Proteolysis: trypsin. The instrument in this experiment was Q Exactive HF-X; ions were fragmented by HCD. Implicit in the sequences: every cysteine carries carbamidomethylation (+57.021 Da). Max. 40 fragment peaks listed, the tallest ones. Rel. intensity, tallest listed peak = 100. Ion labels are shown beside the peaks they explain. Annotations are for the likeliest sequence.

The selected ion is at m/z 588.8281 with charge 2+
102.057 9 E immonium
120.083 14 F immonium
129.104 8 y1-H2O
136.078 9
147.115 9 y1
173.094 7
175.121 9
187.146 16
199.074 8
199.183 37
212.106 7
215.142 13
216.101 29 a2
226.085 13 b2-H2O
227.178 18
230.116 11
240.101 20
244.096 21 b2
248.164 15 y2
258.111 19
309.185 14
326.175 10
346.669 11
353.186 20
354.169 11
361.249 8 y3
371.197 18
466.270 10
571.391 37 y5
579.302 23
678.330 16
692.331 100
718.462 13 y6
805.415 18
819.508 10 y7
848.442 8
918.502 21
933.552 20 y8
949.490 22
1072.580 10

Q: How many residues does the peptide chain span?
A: Peptide length = 10 residues.

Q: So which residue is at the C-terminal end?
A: Lysine (K).

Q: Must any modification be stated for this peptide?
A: Nope.

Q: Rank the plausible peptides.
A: NENTFPLITK - 0.90
Probable second peptide in the scan: QEIIPSMMAR [z=2] - y1 175.121, b2 258.111, b3 371.197, y6 692.331, y7 805.415, y8 918.502